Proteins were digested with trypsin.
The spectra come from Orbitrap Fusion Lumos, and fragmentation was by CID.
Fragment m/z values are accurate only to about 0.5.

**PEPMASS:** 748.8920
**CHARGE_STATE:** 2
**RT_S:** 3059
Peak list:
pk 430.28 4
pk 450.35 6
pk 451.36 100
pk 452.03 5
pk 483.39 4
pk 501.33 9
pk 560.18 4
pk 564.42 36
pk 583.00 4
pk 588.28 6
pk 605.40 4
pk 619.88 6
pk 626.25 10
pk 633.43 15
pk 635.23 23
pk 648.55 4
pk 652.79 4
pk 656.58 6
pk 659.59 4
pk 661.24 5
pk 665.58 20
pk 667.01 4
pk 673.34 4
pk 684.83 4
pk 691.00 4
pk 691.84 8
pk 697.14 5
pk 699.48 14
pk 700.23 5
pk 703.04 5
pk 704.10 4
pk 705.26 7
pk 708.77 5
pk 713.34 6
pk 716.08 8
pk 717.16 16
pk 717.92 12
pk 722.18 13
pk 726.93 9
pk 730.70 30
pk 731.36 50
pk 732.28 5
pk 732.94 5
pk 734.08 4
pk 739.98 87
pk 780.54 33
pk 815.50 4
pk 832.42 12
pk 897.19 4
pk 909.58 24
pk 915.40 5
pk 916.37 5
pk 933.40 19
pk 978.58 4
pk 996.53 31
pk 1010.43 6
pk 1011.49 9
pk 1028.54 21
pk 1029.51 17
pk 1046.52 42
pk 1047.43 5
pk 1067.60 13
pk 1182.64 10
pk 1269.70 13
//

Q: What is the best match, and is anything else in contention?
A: NLSDASEDTLK(+304.21)
Reliability: 99%

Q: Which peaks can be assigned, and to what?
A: 451.36 = y1, 564.42 = y2, 665.58 = y3, 780.54 = y4, 909.58 = y5, 996.53 = y6, 1067.60 = y7, 1182.64 = y8, 1269.70 = y9, 635.23 = y9++, 430.28 = b4, 501.33 = b5, 588.28 = b6, 832.42 = b8, 933.40 = b9, 1046.52 = b10, 648.55 = y3-NH3, 978.58 = y6-H2O, 483.39 = b5-H2O, 700.23 = b7-NH3, 915.40 = b9-H2O, 916.37 = b9-NH3, 1028.54 = b10-H2O, 739.98 = precursor-H2O++, 1047.43 = b10 13C

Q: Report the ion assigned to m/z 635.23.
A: m/z 635.23: y9++, the last 9 residues (SDASEDTLK), charge 2+.

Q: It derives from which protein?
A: Troponin I (wupA-RA, E4NKM1), residues 83 to 93 (other genes whose proteins hold it: 1).